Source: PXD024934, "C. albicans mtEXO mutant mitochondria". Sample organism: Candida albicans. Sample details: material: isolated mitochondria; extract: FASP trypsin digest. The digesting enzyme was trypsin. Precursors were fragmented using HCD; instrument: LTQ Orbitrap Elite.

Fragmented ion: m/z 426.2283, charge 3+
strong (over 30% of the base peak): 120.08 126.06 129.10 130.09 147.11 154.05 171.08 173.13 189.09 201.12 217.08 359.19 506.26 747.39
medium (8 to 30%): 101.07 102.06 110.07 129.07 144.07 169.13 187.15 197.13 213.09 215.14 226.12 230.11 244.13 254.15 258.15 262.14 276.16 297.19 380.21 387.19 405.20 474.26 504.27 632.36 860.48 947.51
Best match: SELSLDKVEEK
ID confidence: 99%
Chemical formula: C54H93N13O22 | Calculated monoisotopic mass: 1275.6558 Da | Precursor error: +5.7 ppm | Matched intensity: 45% | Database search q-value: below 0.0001 | From protein: Mitochondrial import inner membrane translocase subunit TIM16 (PAM16, Q59ZW9) | Protein's organism: Candida albicans | Order taken from the database: S1-E2
Identified fragments:
y1: 147.11
y2: 276.16
y3: 405.20
y4: 504.27
y5: 632.36
y6: 747.39
y7: 860.48
y8: 947.51
y8²⁺: 474.26
b2: 217.08
y1-H2O: 129.10
y1-NH3: 130.09
y2-H2O: 258.15
y3-H2O: 387.19
a2: 189.09
immonium E: 102.06